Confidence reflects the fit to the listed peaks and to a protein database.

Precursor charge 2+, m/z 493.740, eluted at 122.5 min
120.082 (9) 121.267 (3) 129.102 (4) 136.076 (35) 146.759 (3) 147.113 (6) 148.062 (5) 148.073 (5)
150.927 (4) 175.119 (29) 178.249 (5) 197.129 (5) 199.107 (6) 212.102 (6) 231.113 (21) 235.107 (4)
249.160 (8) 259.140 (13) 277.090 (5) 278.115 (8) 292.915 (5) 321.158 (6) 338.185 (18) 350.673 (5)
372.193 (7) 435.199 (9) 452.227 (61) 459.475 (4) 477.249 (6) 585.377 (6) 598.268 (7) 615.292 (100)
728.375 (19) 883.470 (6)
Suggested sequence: (-17.03)-QFLYNYR [0.99]
Explained intensity: 75%
Backbone bonds with an ion: 5 of 6
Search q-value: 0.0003
Precursor neutral mass: 985.465 Da
Residues the ladder does not order: Q1-F2
Matched peaks: {"175.119": "y_1", "338.185": "y_2", "452.227": "y_3", "615.292": "y_4", "728.375": "y_5", "372.193": "b_3", "321.158": "y_2-NH3", "435.199": "y_3-NH3", "598.268": "y_4-NH3", "231.113": "a_2", "278.115": "internal-YN", "120.082": "imm F", "136.076": "imm Y"}

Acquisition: The specimen is from Caenorhabditis elegans. Recorded for this sample: material: whole body; genotype: wild type; treatment: Escherichia coli OP50 (control); time: 12 h post L4 (young adult); medium: peptone-free medium plates. enzyme=trypsin. Mass spectrometer: Orbitrap Fusion Lumos. Fragmentation method: HCD.